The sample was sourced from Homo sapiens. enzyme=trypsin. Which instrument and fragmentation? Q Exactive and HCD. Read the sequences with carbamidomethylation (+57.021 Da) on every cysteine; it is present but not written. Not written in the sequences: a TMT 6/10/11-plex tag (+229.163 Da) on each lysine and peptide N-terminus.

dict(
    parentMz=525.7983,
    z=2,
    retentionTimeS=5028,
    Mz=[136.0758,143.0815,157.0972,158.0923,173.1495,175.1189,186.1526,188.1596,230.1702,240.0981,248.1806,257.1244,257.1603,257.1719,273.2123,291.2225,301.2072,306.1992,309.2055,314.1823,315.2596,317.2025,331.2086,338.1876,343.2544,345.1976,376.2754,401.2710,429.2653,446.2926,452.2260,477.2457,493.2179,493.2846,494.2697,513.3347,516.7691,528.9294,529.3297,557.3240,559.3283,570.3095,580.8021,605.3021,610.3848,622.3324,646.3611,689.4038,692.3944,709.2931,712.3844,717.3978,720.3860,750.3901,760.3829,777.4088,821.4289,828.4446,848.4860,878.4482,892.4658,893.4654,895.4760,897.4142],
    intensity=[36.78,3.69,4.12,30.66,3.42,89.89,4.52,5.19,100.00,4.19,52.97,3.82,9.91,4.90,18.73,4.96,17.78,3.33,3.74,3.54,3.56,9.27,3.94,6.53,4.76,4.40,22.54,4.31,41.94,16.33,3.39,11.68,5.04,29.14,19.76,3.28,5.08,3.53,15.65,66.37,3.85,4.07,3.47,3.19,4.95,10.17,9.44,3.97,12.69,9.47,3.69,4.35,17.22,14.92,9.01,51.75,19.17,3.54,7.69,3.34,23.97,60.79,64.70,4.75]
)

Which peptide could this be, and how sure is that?
AQQYGVR
How sure: almost certain
Other contenders: none close

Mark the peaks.
Imm-Y = 136.0758 | GV internal = 157.0972 | y1-NH3 = 158.0923 | y1 = 175.1189 | intact tag = 230.1702 | QQ internal = 257.1244 | y2-NH3 = 257.1603 | a1 = 273.2123 | b1 = 301.2072 | y3-NH3 = 314.1823 | y3 = 331.2086 | a2 = 401.2710 | b2 = 429.2653 | y4-NH3 = 477.2457 | y4 = 494.2697 | a3 = 529.3297 | b3 = 557.3240 | y5-NH3 = 605.3021 | y5 = 622.3324 | a4 = 692.3944 | b4 = 720.3860 | y6 = 750.3901 | b5-NH3 = 760.3829 | b5 = 777.4088

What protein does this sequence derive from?
Protein disulfide-isomerase (P4HB, P07237), residues 91 to 97.

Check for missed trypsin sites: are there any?
It has none.